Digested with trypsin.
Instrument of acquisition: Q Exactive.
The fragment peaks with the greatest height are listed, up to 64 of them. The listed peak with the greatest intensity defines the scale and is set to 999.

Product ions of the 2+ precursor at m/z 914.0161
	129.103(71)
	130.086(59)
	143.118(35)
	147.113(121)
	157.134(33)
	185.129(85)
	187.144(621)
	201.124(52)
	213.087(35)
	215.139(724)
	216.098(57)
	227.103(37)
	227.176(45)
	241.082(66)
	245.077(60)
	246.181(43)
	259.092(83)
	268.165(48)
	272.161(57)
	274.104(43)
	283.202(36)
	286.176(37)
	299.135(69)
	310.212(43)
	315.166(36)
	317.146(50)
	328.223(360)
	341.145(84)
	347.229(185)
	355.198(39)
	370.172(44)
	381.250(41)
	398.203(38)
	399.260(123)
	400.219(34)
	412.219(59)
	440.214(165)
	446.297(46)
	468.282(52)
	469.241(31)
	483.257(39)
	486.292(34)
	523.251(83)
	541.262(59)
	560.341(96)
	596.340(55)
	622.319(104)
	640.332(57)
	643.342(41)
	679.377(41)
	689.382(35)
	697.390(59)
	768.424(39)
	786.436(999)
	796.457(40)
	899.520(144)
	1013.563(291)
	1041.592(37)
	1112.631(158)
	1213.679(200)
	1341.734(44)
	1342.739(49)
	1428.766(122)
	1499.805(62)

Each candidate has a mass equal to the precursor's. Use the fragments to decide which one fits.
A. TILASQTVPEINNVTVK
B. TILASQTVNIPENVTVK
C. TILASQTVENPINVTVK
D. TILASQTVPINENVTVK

B
The b and y ions that match come to 15 for A, 19 for B, 15 for C and 16 for D.

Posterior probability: 99%
Ion assignments:
786.436: y7
215.139: b2
187.144: a2
328.223: b3
1013.563: y9
1213.679: y11
347.229: y3
440.214: int(PENV)
1112.631: y10
899.520: y8
399.260: b4
1428.766: y13
147.113: y1
560.341: y5
185.129: int(LA)
341.145: int(PEN)
129.103: y1-H2O
299.135: int(SQT-H2O)
1499.805: y14
130.086: y1-NH3
541.262: int(PENVT)
697.390: b7-H2O
216.098: int(SQ)
640.332: int(PENVTV)
272.161: int(LAS)
596.340: b6-H2O
468.282: b5-H2O
201.124: int(TV)
317.146: int(SQT)
1342.739: y12 M+1
446.297: y4
227.176: int(IL)
1341.734: y12
246.181: y2
310.212: b3-H2O
381.250: b4-H2O
796.457: b8-H2O
768.424: y7-H2O
1041.592: b10
227.103: int(PE)
315.166: int(TVN)
689.382: y6
400.219: int(LASQ)
486.292: b5
157.134: int(LA-CO)